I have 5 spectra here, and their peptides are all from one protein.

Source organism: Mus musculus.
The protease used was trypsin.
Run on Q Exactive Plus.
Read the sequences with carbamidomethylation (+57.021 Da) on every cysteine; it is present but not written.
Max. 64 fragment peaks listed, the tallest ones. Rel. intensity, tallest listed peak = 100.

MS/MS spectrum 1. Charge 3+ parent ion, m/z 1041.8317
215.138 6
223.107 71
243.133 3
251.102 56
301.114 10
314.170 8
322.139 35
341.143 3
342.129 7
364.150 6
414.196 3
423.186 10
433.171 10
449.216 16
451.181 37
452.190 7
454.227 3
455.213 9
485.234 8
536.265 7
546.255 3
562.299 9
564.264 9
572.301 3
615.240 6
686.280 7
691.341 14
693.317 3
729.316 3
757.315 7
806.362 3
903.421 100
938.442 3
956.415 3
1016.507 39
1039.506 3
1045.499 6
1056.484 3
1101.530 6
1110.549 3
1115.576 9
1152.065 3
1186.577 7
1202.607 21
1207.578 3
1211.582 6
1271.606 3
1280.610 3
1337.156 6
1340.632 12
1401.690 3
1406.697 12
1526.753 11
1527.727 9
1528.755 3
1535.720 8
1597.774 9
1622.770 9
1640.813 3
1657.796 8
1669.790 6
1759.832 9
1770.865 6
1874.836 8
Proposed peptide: SYAEIEQTITLDHSEGFSVLPDELCAAK
How sure: 0.99
Close rivals: none in contention
What each peak is: 215.138 = int(TI), 223.107 = a2, 243.133 = int(EI), 251.102 = b2, 314.170 = int(AEI), 322.139 = b3, 342.129 = int(PDE), 364.150 = int(YAE), 423.186 = a4, 433.171 = b4-H2O, 449.216 = y4, 451.181 = b4, 455.213 = int(LPDE), 546.255 = b5-H2O, 562.299 = y5, 564.264 = b5, 615.240 = int(PDELC), 686.280 = int(PDELCA), 691.341 = y6, 806.362 = y7, 903.421 = y8, 1016.507 = y9, 1101.530 = y20 2+, 1115.576 = y10, 1152.065 = y21 2+, 1202.607 = y11, 1207.578 = y22-NH3 2+, 1271.606 = y23-H2O 2+, 1280.610 = y23 2+, 1337.156 = y24 2+, 1401.690 = y25 2+, 1406.697 = y13, 1535.720 = y14, 1622.770 = y15, 1759.832 = y16, 1874.836 = y17

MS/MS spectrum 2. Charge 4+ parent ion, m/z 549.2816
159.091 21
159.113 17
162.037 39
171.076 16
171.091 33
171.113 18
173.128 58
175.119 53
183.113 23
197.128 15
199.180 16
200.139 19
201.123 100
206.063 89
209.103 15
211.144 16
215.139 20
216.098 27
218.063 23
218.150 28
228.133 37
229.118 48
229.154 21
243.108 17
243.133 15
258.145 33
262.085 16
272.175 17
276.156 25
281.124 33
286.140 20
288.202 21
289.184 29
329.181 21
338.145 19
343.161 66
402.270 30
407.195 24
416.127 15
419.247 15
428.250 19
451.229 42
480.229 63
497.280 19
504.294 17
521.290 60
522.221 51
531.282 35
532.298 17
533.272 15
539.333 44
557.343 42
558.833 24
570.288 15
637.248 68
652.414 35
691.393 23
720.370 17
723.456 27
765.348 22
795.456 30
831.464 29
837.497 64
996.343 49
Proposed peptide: GGIDINTCNQNGLNALHLAAK
How sure: 0.99
Close rivals: none in contention
What each peak is: 200.139 = a3, 201.123 = y2-NH3, 218.150 = y2, 228.133 = b3, 286.140 = int(GID), 289.184 = y3, 329.181 = int(INT), 343.161 = b4, 402.270 = y4, 419.247 = y8 2+, 504.294 = y10 2+, 539.333 = y5, 570.288 = b6, 652.414 = y6, 723.456 = y7, 837.497 = y8

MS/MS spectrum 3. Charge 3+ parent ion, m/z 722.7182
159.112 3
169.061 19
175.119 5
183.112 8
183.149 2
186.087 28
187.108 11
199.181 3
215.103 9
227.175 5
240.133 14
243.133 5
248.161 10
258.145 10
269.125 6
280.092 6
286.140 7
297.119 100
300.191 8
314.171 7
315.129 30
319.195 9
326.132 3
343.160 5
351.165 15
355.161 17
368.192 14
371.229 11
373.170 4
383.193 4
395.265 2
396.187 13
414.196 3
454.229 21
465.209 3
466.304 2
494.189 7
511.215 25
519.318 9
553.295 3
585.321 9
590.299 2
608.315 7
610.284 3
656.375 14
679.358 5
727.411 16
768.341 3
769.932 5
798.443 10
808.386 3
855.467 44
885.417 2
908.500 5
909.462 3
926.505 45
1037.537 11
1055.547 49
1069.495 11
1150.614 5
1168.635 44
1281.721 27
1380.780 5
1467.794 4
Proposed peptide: EGQVDVASVLLEAGAAHSLATK
How sure: 0.99
Close rivals: none in contention
What each peak is: 159.112 = int(SV-CO), 169.061 = b2-H2O, 186.087 = int(GQ), 187.108 = int(SV), 199.181 = int(LL-CO), 215.103 = int(VD), 227.175 = int(LL), 240.133 = int(VAS-H2O), 243.133 = int(LE), 248.161 = y2, 258.145 = int(VAS), 286.140 = int(DVA), 297.119 = b3-H2O, 300.191 = int(SVL), 314.171 = int(VDV), 315.129 = b3, 319.195 = y3, 343.160 = int(QVD), 371.229 = int(ASVL), 373.170 = int(DVAS), 396.187 = b4-H2O, 414.196 = b4, 511.215 = b5-H2O, 519.318 = y5, 610.284 = b6-H2O, 656.375 = y6, 727.411 = y7, 768.341 = b8-H2O, 769.932 = y16 2+, 798.443 = y8, 855.467 = y9, 885.417 = b9, 908.500 = y10-H2O, 909.462 = y10-NH3, 926.505 = y10, 1037.537 = y11-H2O, 1055.547 = y11, 1150.614 = y12-H2O, 1168.635 = y12, 1281.721 = y13, 1380.780 = y14, 1467.794 = y15

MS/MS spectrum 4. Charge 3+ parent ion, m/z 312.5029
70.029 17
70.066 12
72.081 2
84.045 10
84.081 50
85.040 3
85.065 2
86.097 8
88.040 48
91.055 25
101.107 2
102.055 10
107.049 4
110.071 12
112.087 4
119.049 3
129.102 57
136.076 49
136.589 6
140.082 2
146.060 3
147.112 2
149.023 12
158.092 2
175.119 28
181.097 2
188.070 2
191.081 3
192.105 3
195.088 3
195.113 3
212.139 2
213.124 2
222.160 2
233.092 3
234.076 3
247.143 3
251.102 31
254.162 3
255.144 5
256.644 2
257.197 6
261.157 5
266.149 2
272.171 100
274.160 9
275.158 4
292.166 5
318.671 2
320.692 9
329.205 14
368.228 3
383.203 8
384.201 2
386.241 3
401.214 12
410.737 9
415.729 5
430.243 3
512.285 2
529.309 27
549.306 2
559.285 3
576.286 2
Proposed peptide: DYKKEPR
How sure: 0.99
Close rivals: none in contention
What each peak is: 70.066 = immonium P, 84.045 = immonium E-H2O, 84.081 = immonium K-NH3, 88.040 = a1, 101.107 = immonium K, 102.055 = immonium E, 112.087 = immonium R-NH3, 136.076 = immonium Y, 136.589 = y2 2+, 158.092 = y1-NH3, 175.119 = y1, 192.105 = y3-H2O 2+, 251.102 = a2, 254.162 = y2-H2O, 255.144 = y2-NH3, 256.644 = y4-NH3 2+, 257.197 = int(KK), 272.171 = y2, 274.160 = y6 3+, 292.166 = int(YK), 320.692 = y5-NH3 2+, 329.205 = y5 2+, 368.228 = int(KKE-H2O), 383.203 = y3-H2O, 386.241 = int(KKE), 401.214 = y3, 410.737 = y6 2+, 512.285 = y4-NH3, 529.309 = y4, 549.306 = int(YKKE)

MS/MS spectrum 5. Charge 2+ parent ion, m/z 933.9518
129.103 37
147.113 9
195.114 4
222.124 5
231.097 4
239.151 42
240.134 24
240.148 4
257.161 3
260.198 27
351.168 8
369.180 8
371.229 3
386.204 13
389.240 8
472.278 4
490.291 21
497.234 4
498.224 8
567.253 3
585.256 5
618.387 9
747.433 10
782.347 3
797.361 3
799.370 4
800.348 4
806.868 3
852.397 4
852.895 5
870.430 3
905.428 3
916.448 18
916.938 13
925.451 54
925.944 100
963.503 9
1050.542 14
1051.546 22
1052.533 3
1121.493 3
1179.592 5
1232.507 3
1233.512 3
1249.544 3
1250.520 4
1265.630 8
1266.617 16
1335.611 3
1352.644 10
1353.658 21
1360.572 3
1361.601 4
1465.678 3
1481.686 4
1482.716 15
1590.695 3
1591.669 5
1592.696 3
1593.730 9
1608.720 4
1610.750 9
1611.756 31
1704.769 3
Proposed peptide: QKEESSQSSEEKTELK
How sure: 0.99
Close rivals: none in contention
What each peak is: 129.103 = y1-H2O, 147.113 = y1, 231.097 = int(TE), 239.151 = b2-H2O, 240.134 = b2-NH3, 257.161 = b2, 260.198 = y2, 369.180 = b3-NH3, 371.229 = y3-H2O, 386.204 = b3, 389.240 = y3, 472.278 = y4-H2O, 490.291 = y4, 497.234 = b4-H2O, 498.224 = b4-NH3, 585.256 = b5-NH3, 618.387 = y5, 747.433 = y6, 797.361 = y14-NH3 2+, 799.370 = b7-H2O, 800.348 = b7-NH3, 852.397 = b15-NH3 2+, 852.895 = b15-NH3 2+ 13C, 925.451 = precursor-NH3 2+, 925.944 = precursor-NH3 2+ 13C, 963.503 = y8, 1050.542 = y9, 1232.507 = b11-NH3, 1233.512 = b11-NH3 13C, 1265.630 = y11, 1335.611 = y12-NH3, 1352.644 = y12, 1360.572 = b12-NH3, 1481.686 = y13, 1590.695 = b14-NH3, 1593.730 = y14-NH3, 1610.750 = y14

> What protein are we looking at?
Ankyrin-2 (Ank2, Q8C8R3).